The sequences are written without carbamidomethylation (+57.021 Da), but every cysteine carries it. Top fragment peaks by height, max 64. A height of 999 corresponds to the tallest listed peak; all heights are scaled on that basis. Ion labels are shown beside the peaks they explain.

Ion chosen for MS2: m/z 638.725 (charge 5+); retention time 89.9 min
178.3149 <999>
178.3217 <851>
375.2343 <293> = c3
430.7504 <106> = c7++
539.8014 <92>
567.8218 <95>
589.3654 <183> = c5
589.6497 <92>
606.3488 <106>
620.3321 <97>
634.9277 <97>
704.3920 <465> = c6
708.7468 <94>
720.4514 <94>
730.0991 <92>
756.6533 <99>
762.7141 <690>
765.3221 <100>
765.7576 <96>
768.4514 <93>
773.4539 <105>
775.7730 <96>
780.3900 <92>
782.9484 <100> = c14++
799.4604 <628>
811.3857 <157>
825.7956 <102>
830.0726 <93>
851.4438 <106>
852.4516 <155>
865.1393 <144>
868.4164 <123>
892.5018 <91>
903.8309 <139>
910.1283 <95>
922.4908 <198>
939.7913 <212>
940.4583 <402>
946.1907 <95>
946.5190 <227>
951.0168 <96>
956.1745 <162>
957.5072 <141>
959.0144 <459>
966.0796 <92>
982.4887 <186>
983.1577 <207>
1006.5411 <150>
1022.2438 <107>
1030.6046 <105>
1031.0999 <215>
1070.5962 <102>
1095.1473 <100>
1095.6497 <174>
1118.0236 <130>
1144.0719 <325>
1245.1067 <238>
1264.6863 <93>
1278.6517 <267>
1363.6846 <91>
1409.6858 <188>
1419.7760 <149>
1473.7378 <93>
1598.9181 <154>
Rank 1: TQKTIDRLAGKPTHVNVSVVMAEVDGTCY
Estimated confidence: 20%
Other contenders: QTKTIDRLAGKPTHVNVSVVMAEVDGTCY, probability 10%

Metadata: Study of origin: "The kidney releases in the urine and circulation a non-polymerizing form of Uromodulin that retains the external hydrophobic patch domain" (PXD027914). organism=Homo sapiens. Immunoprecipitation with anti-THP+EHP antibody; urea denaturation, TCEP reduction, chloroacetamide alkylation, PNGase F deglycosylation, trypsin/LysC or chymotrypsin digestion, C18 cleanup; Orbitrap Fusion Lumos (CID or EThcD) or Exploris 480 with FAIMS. Recorded for this sample: method: Orbitrap Fusion Lumos, chymotrypsin digest, EThcD. Digestion of the proteins employed chymotrypsin. Fragmentation = EThcD.